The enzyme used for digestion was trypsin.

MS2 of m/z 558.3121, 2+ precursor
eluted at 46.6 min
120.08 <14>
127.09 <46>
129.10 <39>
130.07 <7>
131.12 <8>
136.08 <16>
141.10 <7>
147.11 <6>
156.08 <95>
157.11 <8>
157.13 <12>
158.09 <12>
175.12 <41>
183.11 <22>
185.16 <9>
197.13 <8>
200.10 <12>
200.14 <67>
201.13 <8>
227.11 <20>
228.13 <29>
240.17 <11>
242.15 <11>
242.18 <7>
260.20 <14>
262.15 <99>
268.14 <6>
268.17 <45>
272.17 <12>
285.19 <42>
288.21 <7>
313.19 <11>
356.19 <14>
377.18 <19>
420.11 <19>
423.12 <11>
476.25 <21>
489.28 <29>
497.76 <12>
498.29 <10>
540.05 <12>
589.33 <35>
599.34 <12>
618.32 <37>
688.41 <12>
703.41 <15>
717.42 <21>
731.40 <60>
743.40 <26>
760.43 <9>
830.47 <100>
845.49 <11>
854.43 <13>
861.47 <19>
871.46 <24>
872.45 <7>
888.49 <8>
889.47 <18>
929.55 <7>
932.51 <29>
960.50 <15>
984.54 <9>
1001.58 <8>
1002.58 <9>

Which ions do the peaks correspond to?
175.12 (y1) | 262.15 (y2) | 377.18 (y3) | 476.25 (y4) | 589.33 (y5) | 760.43 (y6) | 888.49 (y7) | 1001.58 (y8) | 228.13 (b2) | 356.19 (b3) | 157.11 (y1-H2O) | 158.09 (y1-NH3) | 743.40 (y6-NH3) | 871.46 (y7-NH3) | 984.54 (y8-NH3) | 200.14 (a2) | 1002.58 (y8 isotope)

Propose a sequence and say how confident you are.
NLQK[+43.0058]LVDSR - 90%

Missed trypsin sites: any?
Missed sites: 0.

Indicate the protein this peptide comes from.
Tetratricopeptide repeat protein 21B (PTSG_12640, F2UGD8, Salpingoeca rosetta), residues 65 to 73.

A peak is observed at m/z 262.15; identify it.
The ion y2 gives the peak at m/z 262.15; it corresponds to the last 2 residues (SR), charge 1+.